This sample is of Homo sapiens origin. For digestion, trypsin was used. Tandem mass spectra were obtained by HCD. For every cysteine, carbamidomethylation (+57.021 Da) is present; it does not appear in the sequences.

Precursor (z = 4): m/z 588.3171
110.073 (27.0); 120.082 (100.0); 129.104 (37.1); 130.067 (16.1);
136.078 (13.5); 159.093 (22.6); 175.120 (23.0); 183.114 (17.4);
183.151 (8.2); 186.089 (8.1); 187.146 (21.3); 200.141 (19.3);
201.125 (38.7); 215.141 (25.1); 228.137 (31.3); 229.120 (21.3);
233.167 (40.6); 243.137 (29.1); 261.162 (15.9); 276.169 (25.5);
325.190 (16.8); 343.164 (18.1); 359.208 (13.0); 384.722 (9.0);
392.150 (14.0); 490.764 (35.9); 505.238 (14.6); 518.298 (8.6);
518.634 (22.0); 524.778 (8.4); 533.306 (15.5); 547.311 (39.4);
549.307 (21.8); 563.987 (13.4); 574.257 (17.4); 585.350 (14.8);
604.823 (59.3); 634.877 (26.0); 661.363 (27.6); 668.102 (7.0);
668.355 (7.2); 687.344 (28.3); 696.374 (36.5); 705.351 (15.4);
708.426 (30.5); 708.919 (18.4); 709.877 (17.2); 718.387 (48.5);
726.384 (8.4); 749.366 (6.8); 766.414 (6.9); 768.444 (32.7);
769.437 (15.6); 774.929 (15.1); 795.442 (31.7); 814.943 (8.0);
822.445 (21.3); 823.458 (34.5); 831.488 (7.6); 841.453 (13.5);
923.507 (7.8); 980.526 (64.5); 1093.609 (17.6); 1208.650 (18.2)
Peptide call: LEFDLSPLNLDIGQVYKETR [99%]
Molecular formula: C106H168N26O34
Theoretical neutral mass: 2349.2216 Da
Mass error: +7.5 ppm
From protein: L-aminoadipate-semialdehyde dehydrogenase-phosphopantetheinyl transferase (AASDHPPT, Q9NRN7)
Taxon: Homo sapiens
Neutral mass: 2349.239 Da
Stretches of unproven order: L1-E2, F3-D4, L5-S6, K17-E18
What each peak is:
175.120: y1
276.169: y2
533.306: y4
696.374: y5
795.442: y6
923.507: y7
980.526: y8
490.764: y8++
1093.609: y9
547.311: y9++
1208.650: y10
604.823: y10++
661.363: y11++
718.387: y12++
774.929: y13++
823.458: y14++
549.307: y14+++
243.137: b2
505.238: b4
705.351: b6
709.877: y12-NH3++
766.414: y13-NH3++
814.943: y14-NH3++
687.344: b6-H2O
215.141: a2
183.114: LS-H2O internal
186.089: GQ internal
200.141: LN-CO internal
201.125: LS internal
228.137: LN internal
229.120: DL internal
325.190: PLN internal
343.164: NLD internal
392.150: EFD internal
120.082: F immonium
136.078: Y immonium